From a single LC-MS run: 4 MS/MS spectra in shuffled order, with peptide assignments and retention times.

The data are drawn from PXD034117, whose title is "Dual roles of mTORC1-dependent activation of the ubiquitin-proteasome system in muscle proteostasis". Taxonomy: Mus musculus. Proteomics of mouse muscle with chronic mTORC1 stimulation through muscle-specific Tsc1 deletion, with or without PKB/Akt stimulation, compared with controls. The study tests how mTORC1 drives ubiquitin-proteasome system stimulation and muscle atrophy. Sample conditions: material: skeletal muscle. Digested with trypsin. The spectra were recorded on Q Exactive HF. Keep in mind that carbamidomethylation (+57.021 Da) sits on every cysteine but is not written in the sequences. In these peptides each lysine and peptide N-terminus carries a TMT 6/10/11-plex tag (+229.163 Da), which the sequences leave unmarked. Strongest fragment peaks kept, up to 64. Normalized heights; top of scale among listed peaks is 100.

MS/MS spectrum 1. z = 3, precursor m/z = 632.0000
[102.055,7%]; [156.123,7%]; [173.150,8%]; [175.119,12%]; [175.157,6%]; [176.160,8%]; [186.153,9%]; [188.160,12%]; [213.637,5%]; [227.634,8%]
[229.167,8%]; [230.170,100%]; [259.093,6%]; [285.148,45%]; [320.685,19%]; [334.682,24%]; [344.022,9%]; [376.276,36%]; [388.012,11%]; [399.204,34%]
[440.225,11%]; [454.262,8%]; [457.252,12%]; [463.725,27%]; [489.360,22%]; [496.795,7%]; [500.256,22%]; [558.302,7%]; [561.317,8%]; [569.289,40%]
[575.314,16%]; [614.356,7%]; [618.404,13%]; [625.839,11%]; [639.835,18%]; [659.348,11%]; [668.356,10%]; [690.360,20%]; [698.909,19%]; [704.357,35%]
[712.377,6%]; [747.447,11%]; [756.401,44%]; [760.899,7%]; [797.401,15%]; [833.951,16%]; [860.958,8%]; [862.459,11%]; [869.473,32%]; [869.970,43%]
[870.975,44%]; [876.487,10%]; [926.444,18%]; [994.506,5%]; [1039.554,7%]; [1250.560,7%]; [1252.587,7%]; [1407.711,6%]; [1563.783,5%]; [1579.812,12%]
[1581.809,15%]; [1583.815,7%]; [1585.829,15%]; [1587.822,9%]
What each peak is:
175.119: y1 +R
457.252: y4 +PAN
558.302: y5 +T
659.348: y6 +T
756.401: y7 +P
454.262: b2 +SH
227.634: b2(2+)
569.289: b3 +D
285.148: b3(2+)
668.356: b4 +V
334.682: b4(2+)
797.401: b5 +E
399.204: b5(2+)
926.444: b6 +E
463.725: b6(2+)
440.225: y4-17
1587.822: b13-18
102.055: Imm-E
230.170: whole tag
Likeliest peptide: SHDVEEVLPTTPANR, confident
Eluted at 37.1 min

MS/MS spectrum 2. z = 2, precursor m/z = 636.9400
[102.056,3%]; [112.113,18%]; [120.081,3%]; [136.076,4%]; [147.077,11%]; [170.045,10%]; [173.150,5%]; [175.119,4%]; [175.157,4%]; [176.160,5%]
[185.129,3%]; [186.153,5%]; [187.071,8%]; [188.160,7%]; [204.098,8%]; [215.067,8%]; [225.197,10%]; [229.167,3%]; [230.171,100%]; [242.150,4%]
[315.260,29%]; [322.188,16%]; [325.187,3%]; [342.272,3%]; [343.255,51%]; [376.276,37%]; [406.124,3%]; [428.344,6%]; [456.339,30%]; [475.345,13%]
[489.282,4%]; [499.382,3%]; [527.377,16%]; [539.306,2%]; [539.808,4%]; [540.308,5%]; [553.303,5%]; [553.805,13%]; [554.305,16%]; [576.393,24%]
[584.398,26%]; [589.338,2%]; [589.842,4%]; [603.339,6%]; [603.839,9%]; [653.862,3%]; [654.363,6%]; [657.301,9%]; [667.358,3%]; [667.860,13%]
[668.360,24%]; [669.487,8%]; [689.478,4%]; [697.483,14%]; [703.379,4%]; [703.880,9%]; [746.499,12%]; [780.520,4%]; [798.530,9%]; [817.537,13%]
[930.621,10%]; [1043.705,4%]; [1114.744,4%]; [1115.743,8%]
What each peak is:
376.276: y1 +K
475.345: y2 +V
576.393: y3 +T
689.478: y4 +I
746.499: y5 +G
817.537: y6 +A
930.621: y7 +L
343.255: b1 +L
456.339: b2 +L
527.377: b3 +A
584.398: b4 +G
697.483: b5 +I
798.530: b6 +T
780.520: b6-18
315.260: a1
428.344: a2
499.382: a3
669.487: a5
185.129: LA internal
242.150: LAG internal
230.171: whole tag
Likeliest peptide: LLAGITVK, confident
Eluted at 71.6 min

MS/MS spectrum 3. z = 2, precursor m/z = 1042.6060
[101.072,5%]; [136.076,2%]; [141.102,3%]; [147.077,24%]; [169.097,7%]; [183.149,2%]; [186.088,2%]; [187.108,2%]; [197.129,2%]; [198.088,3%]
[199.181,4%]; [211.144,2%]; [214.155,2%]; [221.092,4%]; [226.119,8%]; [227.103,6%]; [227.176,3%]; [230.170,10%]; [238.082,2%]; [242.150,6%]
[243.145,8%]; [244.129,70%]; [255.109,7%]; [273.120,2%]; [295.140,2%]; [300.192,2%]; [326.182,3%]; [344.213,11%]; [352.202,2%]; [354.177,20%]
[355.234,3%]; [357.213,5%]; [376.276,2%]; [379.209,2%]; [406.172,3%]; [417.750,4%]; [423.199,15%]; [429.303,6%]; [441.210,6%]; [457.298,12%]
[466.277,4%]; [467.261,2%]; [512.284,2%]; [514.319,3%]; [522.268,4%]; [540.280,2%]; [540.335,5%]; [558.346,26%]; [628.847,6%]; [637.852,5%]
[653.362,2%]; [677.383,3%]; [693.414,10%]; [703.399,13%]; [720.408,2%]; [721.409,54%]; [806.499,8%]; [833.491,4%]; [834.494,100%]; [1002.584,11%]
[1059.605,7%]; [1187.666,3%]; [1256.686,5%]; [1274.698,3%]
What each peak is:
147.077: y1 +Q
244.129: y2 +P
357.213: y3 +L
344.213: b1 +N
457.298: b2 +I
558.346: b3 +T
721.409: b4 +Y
834.494: b5 +L
1002.584: b7 +PA
1059.605: b8 +G
1187.666: b9 +Q
1274.698: b10 +S
226.119: y2-18
227.103: y2-17
467.261: y4-18
540.335: b3-18
703.399: b4-18
1256.686: b10-18
429.303: a2
693.414: a4
806.499: a5
141.102: PA-28 internal
169.097: PA internal
183.149: LP-28 internal
186.088: GQ internal
187.108: SV internal
199.181: LL-28 internal
211.144: LP internal
214.155: LQ-28 internal
227.176: LL internal
242.150: LQ internal
255.109: GQS-18 internal
273.120: GQS internal
300.192: SVL internal
354.177: PAGQ internal
355.234: LLQ internal
441.210: PAGQS internal
540.280: PAGQSV internal
101.072: Imm-Q
136.076: Imm-Y
230.170: whole tag
Likeliest peptide: NITYLPAGQSVLLQLPQ, confident
Eluted at 88.8 min

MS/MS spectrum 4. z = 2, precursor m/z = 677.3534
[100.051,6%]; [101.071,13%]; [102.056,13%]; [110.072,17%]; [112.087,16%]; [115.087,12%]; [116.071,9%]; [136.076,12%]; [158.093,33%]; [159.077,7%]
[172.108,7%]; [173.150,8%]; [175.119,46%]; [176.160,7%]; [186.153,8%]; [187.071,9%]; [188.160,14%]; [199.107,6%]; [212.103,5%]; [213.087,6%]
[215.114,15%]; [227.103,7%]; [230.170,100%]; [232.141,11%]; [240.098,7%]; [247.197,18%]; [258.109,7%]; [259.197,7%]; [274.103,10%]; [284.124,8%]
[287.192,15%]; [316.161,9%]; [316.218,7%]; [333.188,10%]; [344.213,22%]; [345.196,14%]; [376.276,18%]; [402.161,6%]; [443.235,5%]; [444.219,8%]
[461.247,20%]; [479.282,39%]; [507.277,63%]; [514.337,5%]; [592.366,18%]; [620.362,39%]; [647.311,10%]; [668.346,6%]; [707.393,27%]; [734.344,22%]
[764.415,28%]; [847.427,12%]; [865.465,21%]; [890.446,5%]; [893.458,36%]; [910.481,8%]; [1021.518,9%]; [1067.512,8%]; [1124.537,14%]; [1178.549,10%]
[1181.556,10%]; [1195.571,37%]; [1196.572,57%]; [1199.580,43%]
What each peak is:
175.119: y1 +R
232.141: y2 +G
333.188: y3 +T
461.247: y4 +Q
647.311: y6 +GE
734.344: y7 +S
847.427: y8 +I
1067.512: y10 +GY
287.192: b1 +G
344.213: b2 +G
507.277: b3 +Y
620.362: b4 +I
707.393: b5 +S
764.415: b6 +G
893.458: b7 +E
1021.518: b8 +Q
158.093: y1-17
215.114: y2-17
316.161: y3-17
443.235: y4-18
444.219: y4-17
259.197: a1
316.218: a2
479.282: a3
592.366: a4
865.465: a7
668.346: precursor-18(2+)
159.077: TG internal
187.071: GE internal
240.098: EQ-18 internal
258.109: EQ internal
274.103: SGE internal
402.161: SGEQ internal
101.071: Imm-Q
102.056: Imm-E
112.087: Imm-R-17
136.076: Imm-Y
230.170: whole tag
Likeliest peptide: GGYISGEQTGR, confident
Eluted at 25.8 min